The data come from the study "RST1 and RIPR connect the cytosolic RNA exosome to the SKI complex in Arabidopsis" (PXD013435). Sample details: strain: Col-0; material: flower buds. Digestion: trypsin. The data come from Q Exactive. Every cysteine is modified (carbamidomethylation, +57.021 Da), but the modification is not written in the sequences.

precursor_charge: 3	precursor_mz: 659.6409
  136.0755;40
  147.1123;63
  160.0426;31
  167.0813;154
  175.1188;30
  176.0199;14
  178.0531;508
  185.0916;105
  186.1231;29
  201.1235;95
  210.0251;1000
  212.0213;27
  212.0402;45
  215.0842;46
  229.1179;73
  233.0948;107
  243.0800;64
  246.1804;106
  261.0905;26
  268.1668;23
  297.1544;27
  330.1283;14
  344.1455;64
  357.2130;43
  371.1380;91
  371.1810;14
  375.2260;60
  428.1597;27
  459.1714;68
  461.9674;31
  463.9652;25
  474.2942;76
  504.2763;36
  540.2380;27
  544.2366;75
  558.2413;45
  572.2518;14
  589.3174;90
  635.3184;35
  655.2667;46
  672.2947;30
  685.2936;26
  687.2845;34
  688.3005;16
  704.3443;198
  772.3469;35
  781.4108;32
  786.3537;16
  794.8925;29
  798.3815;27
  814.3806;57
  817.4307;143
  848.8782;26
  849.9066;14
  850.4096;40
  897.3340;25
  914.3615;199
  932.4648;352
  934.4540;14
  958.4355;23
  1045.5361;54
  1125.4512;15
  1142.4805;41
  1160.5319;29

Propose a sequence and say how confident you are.
EMQGKENDIDLDDVEVK
How sure: almost certain
Competing matches: none

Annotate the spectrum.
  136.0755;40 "?"
  147.1123;63 "y1"
  160.0426;31 "?"
  167.0813;154 "?"
  175.1188;30 "?"
  176.0199;14 "?"
  178.0531;508 "?"
  185.0916;105 "?"
  186.1231;29 "?"
  201.1235;95 "?"
  210.0251;1000 "?"
  212.0213;27 "?"
  212.0402;45 "?"
  215.0842;46 "?"
  229.1179;73 "?"
  233.0948;107 "a2"
  243.0800;64 "b2-H2O"
  246.1804;106 "y2"
  261.0905;26 "b2"
  268.1668;23 "?"
  297.1544;27 "?"
  330.1283;14 "DDV internal"
  344.1455;64 "DID internal"
  357.2130;43 "y3-H2O"
  371.1380;91 "b3-H2O"
  371.1810;14 "?"
  375.2260;60 "y3"
  428.1597;27 "b4-H2O"
  459.1714;68 "DLDD internal"
  461.9674;31 "?"
  463.9652;25 "?"
  474.2942;76 "y4"
  504.2763;36 "?"
  540.2380;27 "?"
  544.2366;75 "?"
  558.2413;45 "?"
  572.2518;14 "?"
  589.3174;90 "y5"
  635.3184;35 "?"
  655.2667;46 "?"
  672.2947;30 "?"
  685.2936;26 "b6-H2O"
  687.2845;34 "?"
  688.3005;16 "?"
  704.3443;198 "y6"
  772.3469;35 "?"
  781.4108;32 "?"
  786.3537;16 "?"
  794.8925;29 "y14++"
  798.3815;27 "?"
  814.3806;57 "?"
  817.4307;143 "y7"
  848.8782;26 "?"
  849.9066;14 "y15-H2O++"
  850.4096;40 "y15-NH3++"
  897.3340;25 "?"
  914.3615;199 "b8-H2O"
  932.4648;352 "y8"
  934.4540;14 "?"
  958.4355;23 "?"
  1045.5361;54 "y9"
  1125.4512;15 "?"
  1142.4805;41 "b10-H2O"
  1160.5319;29 "?"

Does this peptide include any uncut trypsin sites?
Missed cleavages: 1; C-terminal to K5.

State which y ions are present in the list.
y1, y2, y3, y4, y5, y6, y7, y8, y9 and y14.